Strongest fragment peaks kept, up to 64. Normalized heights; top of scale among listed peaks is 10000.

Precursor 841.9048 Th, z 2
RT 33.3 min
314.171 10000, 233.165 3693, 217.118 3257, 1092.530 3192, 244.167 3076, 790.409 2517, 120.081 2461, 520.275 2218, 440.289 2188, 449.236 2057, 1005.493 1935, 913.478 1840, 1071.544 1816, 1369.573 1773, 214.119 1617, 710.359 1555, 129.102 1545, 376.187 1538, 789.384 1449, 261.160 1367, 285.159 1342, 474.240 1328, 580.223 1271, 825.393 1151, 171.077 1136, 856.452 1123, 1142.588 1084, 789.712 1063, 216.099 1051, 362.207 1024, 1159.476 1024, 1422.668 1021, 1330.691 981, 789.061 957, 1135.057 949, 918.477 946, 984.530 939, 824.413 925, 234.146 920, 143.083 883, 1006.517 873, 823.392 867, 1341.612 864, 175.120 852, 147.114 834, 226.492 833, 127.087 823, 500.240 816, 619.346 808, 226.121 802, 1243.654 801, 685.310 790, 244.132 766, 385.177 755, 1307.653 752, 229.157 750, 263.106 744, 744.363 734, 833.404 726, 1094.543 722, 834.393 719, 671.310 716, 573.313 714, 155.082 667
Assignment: LFDSQSSQGNVASGASK - 99%
Modified residues: none; Chemical formula: C69H111N21O28; Intensity explained: 38%; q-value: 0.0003; Neutral mass: 1681.795 Da; Residues whose order the peaks leave open: L1-F2, S4-Q5, G9-N10, G14-A15
Ion assignments:
a2+	233.165
y2-NH3+	217.118
y12+	1092.530
y9+	790.409
Imm-F	120.081
y6+	520.275
y5+	449.236
y11+	1005.493
y1-H2O+	129.102
b3+	376.187
b2+	261.160
internal NVA	285.159
internal ASG	216.099
y4+	362.207
y15+	1422.668
y10+	918.477
y2+	234.146
y1+	147.114
y7+	619.346
prec-NH3++	833.404

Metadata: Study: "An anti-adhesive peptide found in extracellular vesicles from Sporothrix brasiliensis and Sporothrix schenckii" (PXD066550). In terms of species, the sample is from Sporothrix sp. Proteins were subjected to digestion with trypsin. Run on Orbitrap Exploris 480, fragmented with HCD.